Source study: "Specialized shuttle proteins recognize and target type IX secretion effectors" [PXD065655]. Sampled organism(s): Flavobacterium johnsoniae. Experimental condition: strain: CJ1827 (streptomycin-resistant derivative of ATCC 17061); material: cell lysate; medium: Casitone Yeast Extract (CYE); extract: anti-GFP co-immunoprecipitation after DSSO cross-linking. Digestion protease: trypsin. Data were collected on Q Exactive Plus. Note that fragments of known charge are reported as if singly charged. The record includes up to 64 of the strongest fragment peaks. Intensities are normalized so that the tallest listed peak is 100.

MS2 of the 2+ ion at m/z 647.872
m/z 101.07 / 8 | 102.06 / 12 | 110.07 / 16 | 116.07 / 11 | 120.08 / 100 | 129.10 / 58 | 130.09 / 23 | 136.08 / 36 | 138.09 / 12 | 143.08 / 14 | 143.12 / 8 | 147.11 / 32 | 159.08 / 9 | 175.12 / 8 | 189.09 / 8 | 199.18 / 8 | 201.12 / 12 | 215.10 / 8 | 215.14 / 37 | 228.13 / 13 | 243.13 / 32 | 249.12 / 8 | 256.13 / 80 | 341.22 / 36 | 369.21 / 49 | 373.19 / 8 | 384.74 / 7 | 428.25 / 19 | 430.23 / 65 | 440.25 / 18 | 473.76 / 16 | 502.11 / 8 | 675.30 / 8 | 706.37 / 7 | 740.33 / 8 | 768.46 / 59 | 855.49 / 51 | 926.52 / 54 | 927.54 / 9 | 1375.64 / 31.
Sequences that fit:
1. [Formyl]-INLASPLKPGEK [0.90]
Mods: formylation on the N-terminus
Theoretical neutral mass: 1293.7293 Da
Matched intensity: 58%
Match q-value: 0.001
Neutral mass: 1293.729 Da
Stretches of unproven order: I1-N2, P6-K8, P9-E11
Fragment assignments:
m/z 101.07 / 8 [unassigned] | 102.06 / 12 [imm. E] | 110.07 / 16 [unassigned] | 116.07 / 11 [unassigned] | 120.08 / 100 [unassigned] | 129.10 / 58 [y1-H2O] | 130.09 / 23 [y1-NH3] | 136.08 / 36 [unassigned] | 138.09 / 12 [unassigned] | 143.08 / 14 [unassigned] | 143.12 / 8 [unassigned] | 147.11 / 32 [y1] | 159.08 / 9 [int. AS] | 175.12 / 8 [unassigned] | 189.09 / 8 [unassigned] | 199.18 / 8 [unassigned] | 201.12 / 12 [unassigned] | 215.10 / 8 [unassigned] | 215.14 / 37 [unassigned] | 228.13 / 13 [a2] | 243.13 / 32 [unassigned] | 249.12 / 8 [unassigned] | 256.13 / 80 [b2] | 341.22 / 36 [a3] | 369.21 / 49 [b3] | 373.19 / 8 [unassigned] | 384.74 / 7 [y7(2+)] | 428.25 / 19 [y8(2+)] | 430.23 / 65 [y4] | 440.25 / 18 [b4] | 473.76 / 16 [unassigned] | 502.11 / 8 [unassigned] | 675.30 / 8 [unassigned] | 706.37 / 7 [unassigned] | 740.33 / 8 [unassigned] | 768.46 / 59 [y7] | 855.49 / 51 [y8] | 926.52 / 54 [y9] | 927.54 / 9 [unassigned] | 1375.64 / 31 [unassigned].